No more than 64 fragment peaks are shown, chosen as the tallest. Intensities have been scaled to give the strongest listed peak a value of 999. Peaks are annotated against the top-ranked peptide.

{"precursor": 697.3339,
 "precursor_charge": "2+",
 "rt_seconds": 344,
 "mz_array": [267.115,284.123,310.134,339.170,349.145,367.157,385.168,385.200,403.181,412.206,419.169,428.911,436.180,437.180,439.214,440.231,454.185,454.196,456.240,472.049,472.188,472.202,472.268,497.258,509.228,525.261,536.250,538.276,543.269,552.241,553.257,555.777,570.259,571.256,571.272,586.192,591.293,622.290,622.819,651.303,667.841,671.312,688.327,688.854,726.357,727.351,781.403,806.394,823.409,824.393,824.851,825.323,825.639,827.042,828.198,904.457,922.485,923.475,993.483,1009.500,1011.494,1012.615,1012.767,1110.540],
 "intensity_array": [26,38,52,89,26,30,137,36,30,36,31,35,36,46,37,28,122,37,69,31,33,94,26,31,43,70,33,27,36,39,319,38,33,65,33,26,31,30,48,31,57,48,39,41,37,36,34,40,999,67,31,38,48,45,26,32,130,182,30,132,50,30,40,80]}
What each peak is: y3 +HQR at 440.231, y7 at 726.357, y8 +P at 823.409, y8^2 at 412.206, y9 +V at 922.485, y10 +S at 1009.500, y11 +T at 1110.540, y11^2 at 555.777, y12^2 +A at 591.293, b3 +DPA at 284.123, b4 +T at 385.168, b5 +S at 472.202, b6 +V at 571.272, y8-17 at 806.394, y9-18 at 904.457, b4-18 at 367.157, b5-18 at 454.196, b6-18 at 553.257, a6 at 543.269, precursor-18^2 at 688.327, internal-PATSV at 456.240
Peptide call: DPATSVPASGAHQR (99%)
Mods: none
Monoisotopic mass: 1392.6746 Da
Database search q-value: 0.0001
Order not shown by the fragments: D1-P2, A8-A11, H12-R14

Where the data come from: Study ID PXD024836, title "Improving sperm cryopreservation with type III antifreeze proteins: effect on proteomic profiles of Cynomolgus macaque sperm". Washed sperm were sonicated in lysis buffer, and protein was quantified by BCA and digested with trypsin. Peptides were separated on a 25 cm C18 column with a nanoElute UHPLC and analysed label-free on a timsTOF Pro in PASEF mode. Conditions of this sample: organism: Macaca fascicularis; material: sperm. The sample was digested using trypsin. The data come from timsTOF Pro.